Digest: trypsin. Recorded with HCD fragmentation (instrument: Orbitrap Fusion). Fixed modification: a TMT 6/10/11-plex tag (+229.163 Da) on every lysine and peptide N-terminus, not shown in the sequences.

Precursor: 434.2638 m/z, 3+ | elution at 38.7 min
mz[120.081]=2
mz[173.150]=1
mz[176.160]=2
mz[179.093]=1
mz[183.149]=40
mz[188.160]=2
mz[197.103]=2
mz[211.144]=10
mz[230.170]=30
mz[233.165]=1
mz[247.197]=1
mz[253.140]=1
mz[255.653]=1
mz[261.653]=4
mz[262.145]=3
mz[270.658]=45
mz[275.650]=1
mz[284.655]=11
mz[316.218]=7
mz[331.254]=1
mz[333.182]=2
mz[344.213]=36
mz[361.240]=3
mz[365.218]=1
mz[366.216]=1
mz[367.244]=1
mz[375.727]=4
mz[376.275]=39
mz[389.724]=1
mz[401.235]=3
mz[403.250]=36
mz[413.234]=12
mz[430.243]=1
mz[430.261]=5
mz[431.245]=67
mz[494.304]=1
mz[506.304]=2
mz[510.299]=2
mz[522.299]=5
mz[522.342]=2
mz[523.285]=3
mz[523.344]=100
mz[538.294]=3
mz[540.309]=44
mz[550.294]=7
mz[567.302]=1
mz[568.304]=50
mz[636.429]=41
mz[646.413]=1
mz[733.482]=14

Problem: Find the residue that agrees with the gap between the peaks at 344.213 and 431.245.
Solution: Spacing 87.032 -> serine (S), residue mass 87.032.

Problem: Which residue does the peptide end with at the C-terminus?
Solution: K (lysine).

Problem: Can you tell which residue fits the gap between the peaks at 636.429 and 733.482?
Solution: Delta = 97.053; match: proline (P) (residue mass 97.053).

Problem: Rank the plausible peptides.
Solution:
- NSHPLFK (99%)

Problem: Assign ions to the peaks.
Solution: y2 523.344; b2 431.245; b3 568.304; a3 540.309; y3 636.429; internal PL-CO 183.149; y1 376.275; b1 344.213; a2 403.250; tag ion 230.170; y4 733.482; b2-H2O 413.234; b3^2 284.655; internal PL 211.144; b3-H2O 550.294; a1 316.218; b4^2 333.182; immonium F 120.081; y4^2 367.244; b3-H2O^2 275.650; b5^2 389.724

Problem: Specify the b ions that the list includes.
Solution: b1, b2, b3, b4 and b5.

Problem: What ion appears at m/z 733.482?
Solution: At m/z 733.482 the ion is y4, which denotes the last 4 residues (PLFK), charge 1+.